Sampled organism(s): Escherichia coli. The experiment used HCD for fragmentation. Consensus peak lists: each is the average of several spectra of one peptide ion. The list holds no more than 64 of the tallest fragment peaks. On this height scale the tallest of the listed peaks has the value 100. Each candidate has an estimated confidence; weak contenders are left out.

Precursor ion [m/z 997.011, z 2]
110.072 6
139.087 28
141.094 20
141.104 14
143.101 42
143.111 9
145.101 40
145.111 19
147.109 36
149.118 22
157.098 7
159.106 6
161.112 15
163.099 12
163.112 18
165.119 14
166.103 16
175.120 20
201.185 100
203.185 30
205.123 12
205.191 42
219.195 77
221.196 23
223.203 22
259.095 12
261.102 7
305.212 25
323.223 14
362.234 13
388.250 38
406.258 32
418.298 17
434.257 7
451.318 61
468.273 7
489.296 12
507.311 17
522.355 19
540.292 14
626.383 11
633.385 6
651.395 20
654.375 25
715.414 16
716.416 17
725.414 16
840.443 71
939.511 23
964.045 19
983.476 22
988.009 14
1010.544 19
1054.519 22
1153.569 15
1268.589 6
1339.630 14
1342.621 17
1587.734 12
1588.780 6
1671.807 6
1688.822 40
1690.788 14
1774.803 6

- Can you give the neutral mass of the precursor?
  1992.007 Da; that is (m/z − 1.00728) times 2.

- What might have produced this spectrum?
  (itraq8)-TTFADVAGC(cam)DEAK(itraq8)
Reliability: 99%

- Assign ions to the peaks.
  - cleaved tag, 305.212
- b1, 406.258
- y1, 451.318
- b2-18, 489.296
- b2, 507.311
- y2, 522.355
- a3, 626.383
- y3-18, 633.385
- y3, 651.395
- b3, 654.375
- b4, 725.414
- b5, 840.443
- b6, 939.511
- y6, 983.476
- prec-18^2, 988.009
- b7, 1010.544
- y7, 1054.519
- y8, 1153.569
- y9, 1268.589
- y10, 1339.630
- b10, 1342.621
- y12, 1587.734

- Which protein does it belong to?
  ATP-dependent zinc metalloprotease FtsH (ftsH, P0AAI3), residues 149 to 161.